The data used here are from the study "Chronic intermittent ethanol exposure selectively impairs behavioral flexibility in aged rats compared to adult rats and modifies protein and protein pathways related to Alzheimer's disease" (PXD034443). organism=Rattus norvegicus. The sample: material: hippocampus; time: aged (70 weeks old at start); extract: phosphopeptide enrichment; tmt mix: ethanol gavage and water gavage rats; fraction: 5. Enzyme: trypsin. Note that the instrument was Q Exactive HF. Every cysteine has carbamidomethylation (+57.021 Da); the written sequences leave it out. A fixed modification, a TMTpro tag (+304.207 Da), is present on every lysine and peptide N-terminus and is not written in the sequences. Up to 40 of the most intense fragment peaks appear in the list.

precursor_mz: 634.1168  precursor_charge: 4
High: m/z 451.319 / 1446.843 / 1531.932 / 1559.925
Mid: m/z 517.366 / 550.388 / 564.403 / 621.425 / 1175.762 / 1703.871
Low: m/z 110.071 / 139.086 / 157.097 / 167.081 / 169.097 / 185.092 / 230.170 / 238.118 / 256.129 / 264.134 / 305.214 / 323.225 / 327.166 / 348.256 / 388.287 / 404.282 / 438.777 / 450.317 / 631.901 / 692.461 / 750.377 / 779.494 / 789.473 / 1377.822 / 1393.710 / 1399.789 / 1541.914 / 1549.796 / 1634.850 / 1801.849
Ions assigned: [(157.097, "internal PS-CO"), (167.081, "internal PS-H2O"), (185.092, "internal PS"), (238.118, "internal PSA-H2O"), (256.129, "internal PSA"), (305.214, "cleaved tag"), (327.166, "internal PSAA"), (404.282, "b1"), (438.777, "y6++"), (451.319, "y1"), (517.366, "b2"), (550.388, "y2"), (621.425, "y3"), (631.901, "b6++"), (692.461, "y4"), (779.494, "y5"), (1175.762, "b5"), (1377.822, "b7"), (1446.843, "b8-H3PO4"), (1559.925, "b9-H3PO4")]
Top candidate: VLPEKSDS[+79.9663]LPSAAVK (prob. 95%)
Mods: phosphorylation on S8; Molecular formula: C92[13C]21H193N20[15N]6O35P; Cleavages seen: 11 of 14; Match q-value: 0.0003; Source protein: Reticulon-3 (Rtn3, Q6RJR6); Neutral mass: 2532.438 Da; Stretches of unproven order: P3-K5, S8-L9